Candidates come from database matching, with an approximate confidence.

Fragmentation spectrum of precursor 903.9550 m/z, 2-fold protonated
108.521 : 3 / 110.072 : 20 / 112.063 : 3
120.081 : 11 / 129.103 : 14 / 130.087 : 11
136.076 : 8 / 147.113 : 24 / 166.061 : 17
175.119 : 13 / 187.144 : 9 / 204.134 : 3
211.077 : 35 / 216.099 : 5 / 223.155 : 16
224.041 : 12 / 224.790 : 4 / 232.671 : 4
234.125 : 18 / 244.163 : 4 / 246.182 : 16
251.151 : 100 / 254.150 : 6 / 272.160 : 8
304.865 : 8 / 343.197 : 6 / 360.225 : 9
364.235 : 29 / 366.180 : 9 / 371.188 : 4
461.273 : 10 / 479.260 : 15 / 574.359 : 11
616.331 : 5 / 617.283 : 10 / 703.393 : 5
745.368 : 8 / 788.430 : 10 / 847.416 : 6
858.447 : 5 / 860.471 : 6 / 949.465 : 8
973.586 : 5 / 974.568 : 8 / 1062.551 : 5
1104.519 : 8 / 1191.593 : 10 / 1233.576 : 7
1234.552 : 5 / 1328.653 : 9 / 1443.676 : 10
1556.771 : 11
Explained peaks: immonium H at 110.072, y1-H2O at 129.103, y1-NH3 at 130.087, y1 at 147.113, int TN at 216.099, a2 at 223.155, y2 at 246.182, b2 at 251.151, y3-NH3 at 343.197, y3 at 360.225, b3 at 364.235, int HID at 366.180, y4 at 461.273, b4 at 479.260, y5 at 574.359, b10++ at 617.283, y6 at 703.393, b6 at 745.368, y14++ at 847.416, b7 at 858.447, y8 at 949.465, y9 at 1062.551, b9 at 1104.519, y10 at 1191.593, y11 at 1328.653, y12 at 1443.676, y13 at 1556.771
Assignment: LHIDHELMDELTNVK (prob. 99%)
Bonds covered: 13 of 14
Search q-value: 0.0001
Species: Bacillus subtilis

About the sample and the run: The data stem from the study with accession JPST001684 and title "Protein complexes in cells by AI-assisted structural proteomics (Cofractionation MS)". Origin (species): Bacillus subtilis subsp. subtilis str. 168. Conditions of this sample: strain: 168. For digestion, trypsin was used. The instrument in this experiment was Q Exactive.